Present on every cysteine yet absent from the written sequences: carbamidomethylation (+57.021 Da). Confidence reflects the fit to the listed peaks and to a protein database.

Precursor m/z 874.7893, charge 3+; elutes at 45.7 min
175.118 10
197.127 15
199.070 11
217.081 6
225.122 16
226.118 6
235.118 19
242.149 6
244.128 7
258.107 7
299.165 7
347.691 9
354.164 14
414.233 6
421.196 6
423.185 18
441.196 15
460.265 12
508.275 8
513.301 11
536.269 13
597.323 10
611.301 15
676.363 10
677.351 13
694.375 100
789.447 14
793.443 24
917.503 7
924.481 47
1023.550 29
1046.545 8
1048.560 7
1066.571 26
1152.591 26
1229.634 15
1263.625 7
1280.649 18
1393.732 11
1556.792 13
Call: [-17.0265]-QLESIGLDKVYLQEVMVPHWVR
Assignment confidence: 99%
Also possible: none
PTMs: cyclisation to pyroglutamate on the N-terminus
Formula: C121H188N30O33S
Intensity explained: 90%
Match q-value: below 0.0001
Organism: Flavobacterium johnsoniae
Order not fixed by the main ion series: Q1-L2, I5-G6, L7-V10, W20-V21
Peaks accounted for:
* 175.118 = y1
* 197.127 = a2
* 199.070 = internal-ES-H2O
* 217.081 = internal-ES
* 225.122 = b2
* 235.118 = internal-PH
* 242.149 = internal-LQ
* 244.128 = internal-DK
* 258.107 = internal-QE
* 299.165 = y4^2
* 347.691 = y5^2
* 354.164 = b3
* 414.233 = internal-GLDK
* 421.196 = internal-PHW
* 423.185 = b4-H2O
* 441.196 = b4
* 460.265 = y3
* 536.269 = b5-H2O
* 597.323 = y4
* 611.301 = b6
* 677.351 = y5-NH3
* 694.375 = y5
* 793.443 = y6
* 924.481 = y7
* 1023.550 = y8
* 1048.560 = b10-H2O
* 1066.571 = b10
* 1152.591 = y9
* 1229.634 = b11
* 1263.625 = y10-NH3
* 1280.649 = y10
* 1393.732 = y11
* 1556.792 = y12

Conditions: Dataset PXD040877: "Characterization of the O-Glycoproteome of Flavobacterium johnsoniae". The biological source of the sample is Flavobacterium johnsoniae UW101. Sample conditions: strain: UW101; material: soluble fraction; extract: SDS-PAGE gel bands, trypsin digest. Digestion was done with trypsin. Spectra from Orbitrap Fusion Lumos.